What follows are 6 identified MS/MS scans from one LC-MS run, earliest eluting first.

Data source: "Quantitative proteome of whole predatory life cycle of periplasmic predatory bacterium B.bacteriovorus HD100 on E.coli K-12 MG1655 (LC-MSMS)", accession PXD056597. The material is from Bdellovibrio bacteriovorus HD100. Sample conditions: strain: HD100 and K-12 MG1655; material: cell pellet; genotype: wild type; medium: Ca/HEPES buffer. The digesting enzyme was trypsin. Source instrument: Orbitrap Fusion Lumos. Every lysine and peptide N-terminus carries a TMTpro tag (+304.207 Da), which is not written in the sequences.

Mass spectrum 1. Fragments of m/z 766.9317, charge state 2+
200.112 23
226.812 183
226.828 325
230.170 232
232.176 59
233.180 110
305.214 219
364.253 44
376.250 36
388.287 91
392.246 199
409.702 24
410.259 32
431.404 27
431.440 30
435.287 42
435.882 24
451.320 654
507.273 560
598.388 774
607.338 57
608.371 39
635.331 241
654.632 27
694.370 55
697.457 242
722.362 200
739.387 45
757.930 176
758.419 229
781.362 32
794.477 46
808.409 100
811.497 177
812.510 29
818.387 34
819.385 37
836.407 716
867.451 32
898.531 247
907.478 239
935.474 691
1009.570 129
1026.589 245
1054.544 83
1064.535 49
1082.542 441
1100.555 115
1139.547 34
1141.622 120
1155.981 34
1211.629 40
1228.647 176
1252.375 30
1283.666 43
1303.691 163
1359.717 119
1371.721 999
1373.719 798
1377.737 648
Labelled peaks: [(451.320, "y1"), (598.388, "y2"), (697.457, "y3"), (811.497, "y4"), (898.531, "y5"), (1026.589, "y6"), (1141.622, "y7"), (392.246, "b1"), (507.273, "b2"), (635.331, "b3"), (722.362, "b4"), (836.407, "b5"), (935.474, "b6"), (1082.542, "b7"), (794.477, "y4-NH3"), (1009.570, "y6-NH3"), (819.385, "b5-NH3"), (1064.535, "b7-H2O"), (364.253, "a1"), (607.338, "a3"), (694.370, "a4"), (808.409, "a5"), (907.478, "a6"), (1054.544, "a7"), (757.930, "parent-H2O++"), (758.419, "parent-NH3++"), (305.214, "whole tag")]
Ranked matches:
1. SDQSNVFK | confident, 99%
Elemental formula: C55[13C]14H111N13[15N]4O21
Error: -0.2 ppm
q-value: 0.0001

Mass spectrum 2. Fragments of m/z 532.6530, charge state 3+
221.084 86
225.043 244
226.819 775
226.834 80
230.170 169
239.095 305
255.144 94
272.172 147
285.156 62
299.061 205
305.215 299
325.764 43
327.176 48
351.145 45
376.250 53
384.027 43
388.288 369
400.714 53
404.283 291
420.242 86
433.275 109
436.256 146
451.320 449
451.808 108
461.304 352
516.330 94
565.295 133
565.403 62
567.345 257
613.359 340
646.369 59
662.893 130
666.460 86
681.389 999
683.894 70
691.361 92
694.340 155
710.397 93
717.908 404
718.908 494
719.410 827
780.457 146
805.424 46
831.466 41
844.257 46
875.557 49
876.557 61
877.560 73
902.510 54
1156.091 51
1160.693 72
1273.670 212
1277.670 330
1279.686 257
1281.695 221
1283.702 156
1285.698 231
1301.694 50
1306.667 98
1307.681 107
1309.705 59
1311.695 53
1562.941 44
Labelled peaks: [(272.172, "y2"), (451.808, "y5++"), (516.330, "y6++"), (1160.693, "y7"), (436.256, "b1"), (565.295, "b2"), (694.340, "b3"), (613.359, "b5++"), (662.893, "b6++"), (255.144, "y2-NH3"), (305.215, "whole tag")]
Ranked matches:
1. MEEVKVPR | probable, 90%
Elemental formula: C58[13C]14H124N14[15N]4O19S
Error: +0.6 ppm
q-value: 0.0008

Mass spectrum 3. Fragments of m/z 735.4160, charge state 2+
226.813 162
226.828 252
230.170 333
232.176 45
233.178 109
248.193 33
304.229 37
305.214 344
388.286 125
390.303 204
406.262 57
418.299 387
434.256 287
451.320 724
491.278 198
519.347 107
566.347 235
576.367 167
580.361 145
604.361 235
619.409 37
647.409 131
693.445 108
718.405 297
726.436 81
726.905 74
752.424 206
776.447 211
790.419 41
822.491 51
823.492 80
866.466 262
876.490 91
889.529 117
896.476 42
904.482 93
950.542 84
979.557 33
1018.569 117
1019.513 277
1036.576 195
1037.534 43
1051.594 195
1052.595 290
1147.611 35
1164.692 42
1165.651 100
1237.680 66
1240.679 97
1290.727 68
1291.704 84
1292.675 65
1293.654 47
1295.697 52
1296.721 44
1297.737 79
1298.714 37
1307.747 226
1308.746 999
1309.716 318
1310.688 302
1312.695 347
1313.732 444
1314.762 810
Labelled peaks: [(451.320, "y1"), (566.347, "y2"), (752.424, "y3"), (866.466, "y4"), (979.557, "y5"), (1036.576, "y6"), (434.256, "b1"), (491.278, "b2"), (604.361, "b3"), (718.405, "b4"), (904.482, "b5"), (1019.513, "b6"), (1018.569, "y6-H2O"), (406.262, "a1"), (576.367, "a3"), (876.490, "a5"), (726.905, "parent-NH3++"), (305.214, "whole tag")]
Ranked matches:
1. EGINWDK | confident, 99%
Elemental formula: C54[13C]14H106N12[15N]4O19
Error: +0.2 ppm
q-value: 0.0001
Likely also present: ITQELEK, charge 2, m/z 734.95; its peaks: b2 519.347, y2 580.361, b3 647.409, y3 693.445, b4 776.447, y4 822.491, b5 889.529, y5 950.542, y6 1051.594

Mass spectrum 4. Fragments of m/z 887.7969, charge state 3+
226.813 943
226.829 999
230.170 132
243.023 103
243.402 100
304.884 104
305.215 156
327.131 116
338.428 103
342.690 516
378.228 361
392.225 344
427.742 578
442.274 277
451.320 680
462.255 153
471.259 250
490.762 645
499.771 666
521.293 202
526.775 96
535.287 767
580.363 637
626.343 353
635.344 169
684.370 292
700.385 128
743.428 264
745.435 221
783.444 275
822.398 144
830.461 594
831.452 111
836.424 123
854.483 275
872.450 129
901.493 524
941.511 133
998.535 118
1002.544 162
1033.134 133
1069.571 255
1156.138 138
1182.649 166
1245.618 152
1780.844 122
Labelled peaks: [(451.320, "y1"), (580.363, "y2"), (743.428, "y3"), (830.461, "y4"), (901.493, "y5"), (1002.544, "y6"), (1245.618, "y8"), (442.274, "b1"), (684.370, "b4"), (342.690, "b4++"), (783.444, "b5"), (392.225, "b5++"), (854.483, "b6"), (427.742, "b6++"), (941.511, "b7"), (471.259, "b7++"), (998.535, "b8"), (499.771, "b8++"), (1069.571, "b9"), (535.287, "b9++"), (1182.649, "b10"), (635.344, "b11++"), (462.255, "b7-H2O++"), (490.762, "b8-H2O++"), (526.775, "b9-NH3++"), (626.343, "b11-H2O++"), (305.215, "whole tag")]
Ranked matches:
1. HGANVASGALSFDQTASYEK | confident, 99%
Elemental formula: C104[13C]14H183N27[15N]4O38
Error: -0.1 ppm
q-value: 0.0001

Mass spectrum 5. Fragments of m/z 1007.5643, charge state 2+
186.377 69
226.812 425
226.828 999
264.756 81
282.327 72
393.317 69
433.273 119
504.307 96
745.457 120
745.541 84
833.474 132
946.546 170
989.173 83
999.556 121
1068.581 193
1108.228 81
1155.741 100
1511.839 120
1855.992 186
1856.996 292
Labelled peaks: [(1068.581, "y10"), (433.273, "b1"), (504.307, "b2"), (833.474, "b5"), (946.546, "b6")]
Ranked matches:
1. QASEILPSNSINPALR | probable, 90%
Elemental formula: C81[13C]7H149N23[15N]2O28
Error: -1.9 ppm
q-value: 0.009

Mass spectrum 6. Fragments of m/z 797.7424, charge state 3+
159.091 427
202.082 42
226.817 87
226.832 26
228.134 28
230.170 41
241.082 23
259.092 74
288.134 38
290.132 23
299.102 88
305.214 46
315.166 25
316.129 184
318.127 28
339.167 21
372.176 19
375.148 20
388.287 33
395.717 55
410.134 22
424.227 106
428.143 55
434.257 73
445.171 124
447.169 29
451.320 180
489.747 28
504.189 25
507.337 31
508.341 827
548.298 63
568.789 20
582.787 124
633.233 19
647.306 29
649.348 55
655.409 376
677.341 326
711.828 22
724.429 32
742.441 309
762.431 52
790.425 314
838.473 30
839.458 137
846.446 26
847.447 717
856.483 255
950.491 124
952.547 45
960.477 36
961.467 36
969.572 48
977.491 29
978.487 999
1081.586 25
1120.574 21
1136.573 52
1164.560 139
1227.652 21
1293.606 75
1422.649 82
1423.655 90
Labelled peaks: [(451.320, "y1"), (508.341, "y2"), (655.409, "y3"), (742.441, "y4"), (856.483, "y5"), (969.572, "y6"), (1227.652, "y8"), (434.257, "b1"), (548.298, "b2"), (677.341, "b3"), (790.425, "b4"), (847.447, "b5"), (978.487, "b6"), (1164.560, "b7"), (1293.606, "b8"), (1422.649, "b9"), (724.429, "y4-H2O"), (838.473, "y5-H2O"), (839.458, "y5-NH3"), (952.547, "y6-NH3"), (1081.586, "y7-NH3"), (960.477, "b6-H2O"), (961.467, "b6-NH3"), (649.348, "a3"), (762.431, "a4"), (950.491, "a6"), (1136.573, "a7"), (202.082, "int NS"), (228.134, "int LN"), (241.082, "int EE-H2O"), (259.092, "int EE"), (288.134, "int WE-CO"), (290.132, "int MW-CO"), (315.166, "int LNS"), (316.129, "int WE"), (318.127, "int MW"), (372.176, "int EEL"), (375.148, "int GMW"), (445.171, "int WEE"), (447.169, "int MWE"), (504.189, "int GMWE"), (159.091, "immonium W"), (305.214, "whole tag"), (1423.655, "b9 isotope")]
Ranked matches:
1. ENELGMWEELNSFGK | confident, 99%
Elemental formula: C94[13C]14H165N21[15N]4O33S
Error: -0.8 ppm
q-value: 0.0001